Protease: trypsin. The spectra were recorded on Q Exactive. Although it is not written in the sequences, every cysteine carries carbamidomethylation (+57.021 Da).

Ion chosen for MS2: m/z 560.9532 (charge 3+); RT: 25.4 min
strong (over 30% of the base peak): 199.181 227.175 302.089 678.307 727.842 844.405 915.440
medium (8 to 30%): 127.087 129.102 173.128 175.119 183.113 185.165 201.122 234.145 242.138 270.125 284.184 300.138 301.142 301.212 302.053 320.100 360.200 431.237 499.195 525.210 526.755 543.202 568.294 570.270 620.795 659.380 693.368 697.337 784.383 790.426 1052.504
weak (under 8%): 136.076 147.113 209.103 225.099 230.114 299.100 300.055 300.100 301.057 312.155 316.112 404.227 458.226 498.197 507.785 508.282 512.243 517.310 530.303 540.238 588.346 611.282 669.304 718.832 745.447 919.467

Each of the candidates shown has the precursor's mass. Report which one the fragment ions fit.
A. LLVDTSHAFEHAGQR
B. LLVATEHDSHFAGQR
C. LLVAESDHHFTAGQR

A.

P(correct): 0.99
Ion assignments: 175.12 = y_1, 360.20 = y_3, 431.24 = y_4, 568.29 = y_5, 697.34 = y_6, 844.41 = y_7, 915.44 = y_8, 458.23 = y_8(2+), 1052.50 = y_9, 526.76 = y_9(2+), 570.27 = y_10(2+), 620.80 = y_11(2+), 678.31 = y_12(2+), 727.84 = y_13(2+), 784.38 = y_14(2+), 227.18 = b_2, 669.30 = y_12-H2O(2+), 718.83 = y_13-H2O(2+), 199.18 = a_2, 209.10 = int HA, 225.10 = int SH